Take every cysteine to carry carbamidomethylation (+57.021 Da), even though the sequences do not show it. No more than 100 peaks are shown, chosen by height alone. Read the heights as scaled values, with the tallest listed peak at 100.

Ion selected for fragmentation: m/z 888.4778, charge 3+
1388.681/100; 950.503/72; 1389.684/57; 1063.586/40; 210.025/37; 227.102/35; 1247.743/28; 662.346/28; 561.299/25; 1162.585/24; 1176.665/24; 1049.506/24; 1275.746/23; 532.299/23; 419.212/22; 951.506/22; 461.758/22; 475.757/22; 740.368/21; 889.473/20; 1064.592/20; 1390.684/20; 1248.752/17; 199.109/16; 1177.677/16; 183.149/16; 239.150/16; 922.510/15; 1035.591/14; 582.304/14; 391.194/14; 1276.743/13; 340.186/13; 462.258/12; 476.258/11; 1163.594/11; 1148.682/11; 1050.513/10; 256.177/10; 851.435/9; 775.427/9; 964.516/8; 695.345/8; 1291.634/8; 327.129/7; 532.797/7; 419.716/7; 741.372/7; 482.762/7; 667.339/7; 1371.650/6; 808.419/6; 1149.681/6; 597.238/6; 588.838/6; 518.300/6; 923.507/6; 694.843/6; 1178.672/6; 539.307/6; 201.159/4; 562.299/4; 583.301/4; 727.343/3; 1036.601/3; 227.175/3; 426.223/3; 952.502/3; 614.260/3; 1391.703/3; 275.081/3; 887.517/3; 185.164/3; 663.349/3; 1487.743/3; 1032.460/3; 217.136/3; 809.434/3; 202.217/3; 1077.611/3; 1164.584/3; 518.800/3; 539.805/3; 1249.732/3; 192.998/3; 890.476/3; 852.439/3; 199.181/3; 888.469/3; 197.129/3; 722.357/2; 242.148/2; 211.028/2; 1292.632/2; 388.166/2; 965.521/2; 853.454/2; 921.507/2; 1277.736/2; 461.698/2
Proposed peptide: VRPGGDTGPIILVPELCNLTGLTDR - very high
Modifications: only the fixed ones
Formula: C115H195N33O37S
Monoisotopic mass: 2662.4112 Da
Intensity explained: 81%
Backbone bonds with an ion: 15 of 24
Protein: Piwi-like protein 1 (XELAEV_18014073mg, A0A974DSV2)
Location: 382-406
Species: Xenopus laevis
Precursor neutral mass: 2662.412 Da
Stretches of unproven order: V1-R2, P3-D6, T7-G8, C17-N18, G21-L22, T23-R25
Explained peaks:
  197.129 internal-VP
  199.109 internal-PE-CO
  199.181 internal-II-CO
  227.102 internal-PE
  227.175 internal-II
  239.150 b2-NH3
  256.177 b2
  275.081 internal-CN
  327.129 internal-PGGD
  340.186 internal-PEL
  388.166 internal-LCN
  391.194 y3
  419.212 b9^2+
  419.716 b9^2+ isotope
  475.757 b10^2+
  476.258 b10^2+ isotope
  532.299 b11^2+
  532.797 b11^2+ isotope
  561.299 y5
  562.299 y5 isotope
  582.304 b6
  588.838 b12^2+
  614.260 internal-PELCN
  662.346 y6
  663.349 y6 isotope
  694.843 y12^2+
  695.345 y12^2+ isotope
  722.357 b8-H2O
  727.343 internal-PELCNL
  740.368 b8
  741.372 b8 isotope
  775.427 y7
  922.510 a10
  923.507 a10 isotope
  950.503 b10
  951.506 b10 isotope
  952.502 b10 2nd isotope
  1035.591 a11
  1036.601 a11 isotope
  1049.506 y9
  1050.513 y9 isotope
  1063.586 b11
  1064.592 b11 isotope
  1148.682 a12
  1149.681 a12 isotope
  1162.585 y10
  1163.594 y10 isotope
  1176.665 b12
  1177.677 b12 isotope
  1178.672 b12 2nd isotope
  1247.743 a13
  1248.752 a13 isotope
  1275.746 b13
  1276.743 b13 isotope
  1277.736 b13 2nd isotope
  1291.634 y11
  1292.632 y11 isotope
  1371.650 y12-NH3
  1388.681 y12
  1389.684 y12 isotope
  1390.684 y12 2nd isotope
  1487.743 y13

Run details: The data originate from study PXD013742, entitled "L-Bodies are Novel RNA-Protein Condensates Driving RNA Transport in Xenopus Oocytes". The sample is from Xenopus laevis. The sample: material: oocyte lysate, cross-linked, size-exclusion void-volume fractions; time: stage II oocyte. The peptides come from proteins digested with trypsin. Instrument | Q Exactive.